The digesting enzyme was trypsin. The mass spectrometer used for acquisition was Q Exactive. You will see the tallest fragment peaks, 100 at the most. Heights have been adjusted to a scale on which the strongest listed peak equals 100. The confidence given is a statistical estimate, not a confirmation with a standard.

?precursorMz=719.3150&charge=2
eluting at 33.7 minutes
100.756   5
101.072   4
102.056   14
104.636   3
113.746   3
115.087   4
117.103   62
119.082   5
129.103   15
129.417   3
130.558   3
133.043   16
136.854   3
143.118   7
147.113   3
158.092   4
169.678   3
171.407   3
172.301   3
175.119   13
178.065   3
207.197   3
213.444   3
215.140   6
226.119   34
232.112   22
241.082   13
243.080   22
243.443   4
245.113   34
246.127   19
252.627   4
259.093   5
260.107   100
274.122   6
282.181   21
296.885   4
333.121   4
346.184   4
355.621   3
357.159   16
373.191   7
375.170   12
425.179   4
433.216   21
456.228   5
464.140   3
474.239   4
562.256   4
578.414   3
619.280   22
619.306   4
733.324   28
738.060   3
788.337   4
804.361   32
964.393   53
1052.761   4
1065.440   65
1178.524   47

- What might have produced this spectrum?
  1. VC(cam)LTC(cam)ANGESGNR (99%)

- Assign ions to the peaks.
  260.107: b2
1065.440: y10
964.393: y9
1178.524: y11
804.361: y8
733.324: y7
619.280: y6
232.112: a2
433.216: y4
246.127: int(C(cam)L-CO)
357.159: int(C(cam)LT-H2O)
133.043: imm. C(cam)
102.056: imm. E
175.119: y1
375.170: int(C(cam)LT)
373.191: b3
274.122: int(C(cam)L)
215.140: int(LT)
456.228: b4-H2O
158.092: y1-NH3
346.184: y3
333.121: int(TC(cam)A)
474.239: b4
562.256: y5